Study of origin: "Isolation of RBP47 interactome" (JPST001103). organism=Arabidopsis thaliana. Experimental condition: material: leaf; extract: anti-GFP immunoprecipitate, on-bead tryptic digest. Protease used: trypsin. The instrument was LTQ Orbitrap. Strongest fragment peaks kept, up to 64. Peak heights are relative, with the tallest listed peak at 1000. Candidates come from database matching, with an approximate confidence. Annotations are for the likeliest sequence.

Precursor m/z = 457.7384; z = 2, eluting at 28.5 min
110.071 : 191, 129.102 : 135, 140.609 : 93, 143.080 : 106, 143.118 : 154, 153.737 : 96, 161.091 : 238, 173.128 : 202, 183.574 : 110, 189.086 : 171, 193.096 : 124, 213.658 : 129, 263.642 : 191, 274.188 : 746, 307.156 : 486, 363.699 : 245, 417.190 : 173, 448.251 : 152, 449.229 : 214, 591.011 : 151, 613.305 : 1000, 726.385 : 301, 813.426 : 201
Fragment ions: y2 +VR at 274.188 | y4++ +HD at 263.642 | y5 +S at 613.305 | y5++ at 307.156 | y6 +I at 726.385 | y6++ at 363.699 | y7 +S at 813.426 | b2 +TS at 189.086 | a2 at 161.091 | precursor-NH3++ at 449.229 | immonium H at 110.071
Leading candidate: TSISHDVR (prob. 0.99)
PTMs: none
Chemical formula: C37H63N13O14
Mass error: +0.5 ppm
Intensity explained: 71%
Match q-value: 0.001
Residues the ladder does not order: H5-D6, V7-R8